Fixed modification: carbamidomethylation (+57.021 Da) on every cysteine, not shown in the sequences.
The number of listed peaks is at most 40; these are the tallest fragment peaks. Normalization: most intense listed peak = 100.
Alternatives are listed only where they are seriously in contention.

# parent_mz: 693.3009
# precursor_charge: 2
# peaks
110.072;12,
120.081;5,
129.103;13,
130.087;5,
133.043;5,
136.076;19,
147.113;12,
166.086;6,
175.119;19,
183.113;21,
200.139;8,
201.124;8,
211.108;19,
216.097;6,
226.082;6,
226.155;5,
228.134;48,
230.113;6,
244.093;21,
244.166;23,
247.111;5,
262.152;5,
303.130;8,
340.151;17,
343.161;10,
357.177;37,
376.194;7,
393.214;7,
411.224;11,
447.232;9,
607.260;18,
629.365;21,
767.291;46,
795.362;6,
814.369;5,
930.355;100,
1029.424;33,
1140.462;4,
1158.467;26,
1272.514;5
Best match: LNEVYCCANSR - high
Modifications: only the fixed ones | Explained intensity: 72% | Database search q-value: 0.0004 | Observed mass: 1384.587 Da
Labelled peaks:
| m/z | ion |
|---|---|
| 133.043 | immonium C(cam) |
| 136.076 | immonium Y |
| 175.119 | y_1 |
| 200.139 | a_2 |
| 211.108 | b_2-NH3 |
| 216.097 | int NE-CO |
| 226.082 | int NE-H2O |
| 228.134 | b_2 |
| 244.093 | int NE |
| 262.152 | y_2 |
| 340.151 | b_3-NH3 |
| 343.161 | int NEV |
| 357.177 | b_3 |
| 376.194 | y_3 |
| 447.232 | y_4 |
| 607.260 | y_5 |
| 767.291 | y_6 |
| 930.355 | y_7 |
| 1029.424 | y_8 |
| 1140.462 | y_9-H2O |
| 1158.467 | y_9 |
| 1272.514 | y_10 |

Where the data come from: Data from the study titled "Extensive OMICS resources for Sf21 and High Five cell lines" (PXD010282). Species in the dataset: Spodoptera frugiperda and Trichoplusia ni. The sample: strain: Sf21; material: cells; extract: tryptic peptides, high pH reversed-phase prefractionated; method: MaxQuant Andromeda peak list, HCD FTMS. Protein digestion was performed with trypsin. Multiply charged fragments may be listed at their singly charged m/z, since the data were charge-deconvoluted.